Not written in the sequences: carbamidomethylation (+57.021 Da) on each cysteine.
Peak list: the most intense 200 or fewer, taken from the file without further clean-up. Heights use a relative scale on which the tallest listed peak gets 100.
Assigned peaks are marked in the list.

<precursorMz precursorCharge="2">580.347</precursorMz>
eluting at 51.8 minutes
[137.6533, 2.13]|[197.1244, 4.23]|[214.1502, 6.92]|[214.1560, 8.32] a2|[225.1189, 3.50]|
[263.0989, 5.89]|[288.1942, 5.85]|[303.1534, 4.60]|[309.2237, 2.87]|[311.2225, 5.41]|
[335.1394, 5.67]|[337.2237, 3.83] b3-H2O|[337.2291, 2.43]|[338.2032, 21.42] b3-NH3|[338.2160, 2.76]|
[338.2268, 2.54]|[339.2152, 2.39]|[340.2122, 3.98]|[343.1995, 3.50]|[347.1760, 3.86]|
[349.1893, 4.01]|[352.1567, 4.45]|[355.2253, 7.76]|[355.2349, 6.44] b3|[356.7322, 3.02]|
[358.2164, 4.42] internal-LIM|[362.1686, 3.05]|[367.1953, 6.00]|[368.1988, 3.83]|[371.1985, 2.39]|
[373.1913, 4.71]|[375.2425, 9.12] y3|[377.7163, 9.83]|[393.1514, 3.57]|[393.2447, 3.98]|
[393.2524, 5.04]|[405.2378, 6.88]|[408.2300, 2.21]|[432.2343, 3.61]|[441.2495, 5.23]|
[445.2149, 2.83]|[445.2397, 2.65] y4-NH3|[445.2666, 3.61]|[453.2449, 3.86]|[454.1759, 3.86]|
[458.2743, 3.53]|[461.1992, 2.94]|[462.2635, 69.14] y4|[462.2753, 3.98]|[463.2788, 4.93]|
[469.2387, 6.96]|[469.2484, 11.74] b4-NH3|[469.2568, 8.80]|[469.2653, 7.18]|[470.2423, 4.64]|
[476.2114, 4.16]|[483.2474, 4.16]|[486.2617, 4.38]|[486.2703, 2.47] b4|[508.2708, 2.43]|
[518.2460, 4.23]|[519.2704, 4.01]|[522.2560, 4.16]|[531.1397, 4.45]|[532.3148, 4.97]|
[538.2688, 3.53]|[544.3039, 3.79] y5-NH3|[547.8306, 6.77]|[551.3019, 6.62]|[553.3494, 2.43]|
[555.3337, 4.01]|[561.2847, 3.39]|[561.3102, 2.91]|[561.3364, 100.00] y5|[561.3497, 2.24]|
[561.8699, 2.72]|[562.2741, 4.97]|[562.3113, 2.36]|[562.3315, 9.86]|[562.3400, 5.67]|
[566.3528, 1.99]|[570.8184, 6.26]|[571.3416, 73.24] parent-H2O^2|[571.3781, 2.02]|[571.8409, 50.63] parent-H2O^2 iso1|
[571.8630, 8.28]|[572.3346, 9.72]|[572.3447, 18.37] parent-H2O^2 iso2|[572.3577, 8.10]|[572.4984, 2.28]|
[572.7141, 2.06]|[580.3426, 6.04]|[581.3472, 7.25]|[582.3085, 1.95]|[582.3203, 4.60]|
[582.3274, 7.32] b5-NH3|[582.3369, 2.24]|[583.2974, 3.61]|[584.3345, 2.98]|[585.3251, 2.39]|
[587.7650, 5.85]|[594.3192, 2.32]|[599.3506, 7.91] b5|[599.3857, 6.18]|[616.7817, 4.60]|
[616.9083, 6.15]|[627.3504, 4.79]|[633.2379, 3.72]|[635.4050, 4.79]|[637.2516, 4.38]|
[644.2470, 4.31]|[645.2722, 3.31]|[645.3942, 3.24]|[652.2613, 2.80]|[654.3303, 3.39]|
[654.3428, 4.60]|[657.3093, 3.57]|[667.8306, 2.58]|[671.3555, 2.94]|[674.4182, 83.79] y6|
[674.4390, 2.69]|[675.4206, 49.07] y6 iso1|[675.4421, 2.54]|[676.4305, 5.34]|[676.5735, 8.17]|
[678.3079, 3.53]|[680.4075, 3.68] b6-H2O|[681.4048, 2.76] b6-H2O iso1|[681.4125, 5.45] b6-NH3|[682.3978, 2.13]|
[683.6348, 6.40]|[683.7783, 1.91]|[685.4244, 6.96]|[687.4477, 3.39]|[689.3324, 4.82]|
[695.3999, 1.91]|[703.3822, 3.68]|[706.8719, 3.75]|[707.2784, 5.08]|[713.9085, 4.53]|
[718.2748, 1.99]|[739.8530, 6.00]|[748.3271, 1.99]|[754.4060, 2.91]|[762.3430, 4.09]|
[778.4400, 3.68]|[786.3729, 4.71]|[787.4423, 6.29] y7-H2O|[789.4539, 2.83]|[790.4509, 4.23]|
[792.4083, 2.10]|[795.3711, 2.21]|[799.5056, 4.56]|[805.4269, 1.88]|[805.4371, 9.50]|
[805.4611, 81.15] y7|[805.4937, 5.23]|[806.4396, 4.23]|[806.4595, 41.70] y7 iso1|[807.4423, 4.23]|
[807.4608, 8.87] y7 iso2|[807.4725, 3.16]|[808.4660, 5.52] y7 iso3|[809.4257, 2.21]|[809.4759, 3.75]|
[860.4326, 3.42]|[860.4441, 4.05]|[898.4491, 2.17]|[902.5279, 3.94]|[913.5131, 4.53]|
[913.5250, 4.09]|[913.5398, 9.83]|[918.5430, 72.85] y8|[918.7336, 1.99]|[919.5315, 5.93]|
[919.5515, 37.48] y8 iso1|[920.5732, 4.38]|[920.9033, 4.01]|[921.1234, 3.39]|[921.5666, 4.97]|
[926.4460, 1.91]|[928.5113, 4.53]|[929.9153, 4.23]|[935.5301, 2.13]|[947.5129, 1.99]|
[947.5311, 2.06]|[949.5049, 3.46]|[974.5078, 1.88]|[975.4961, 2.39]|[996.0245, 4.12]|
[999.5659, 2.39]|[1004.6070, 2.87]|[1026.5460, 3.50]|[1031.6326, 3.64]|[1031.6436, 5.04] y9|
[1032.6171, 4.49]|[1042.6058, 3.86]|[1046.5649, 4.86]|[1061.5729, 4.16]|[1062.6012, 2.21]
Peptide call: QLIMLVSSIR
Probability correct: 99%
Mods: none | Intensity explained: 53% | Cleavages seen: 7 of 9 | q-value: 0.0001 | From protein: Uncharacterized protein (NEF87_003653, A0ABY6HV25) | Location: 12-21 | Taxon: Candidatus Lokiarchaeum | Precursor neutral mass: 1158.679 Da | Residues the ladder does not order: S8-R10

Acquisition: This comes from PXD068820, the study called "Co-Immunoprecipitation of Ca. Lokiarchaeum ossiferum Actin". This sample is of Candidatus Lokiarchaeum ossiferum origin. Sample conditions: material: formaldehyde-crosslinked cell lysate; treatment: anti-Lokiactin antibody pull-down; extract: immunoprecipitation, on-bead digest. The proteins underwent trypsin digestion. Which instrument? timsTOF HT.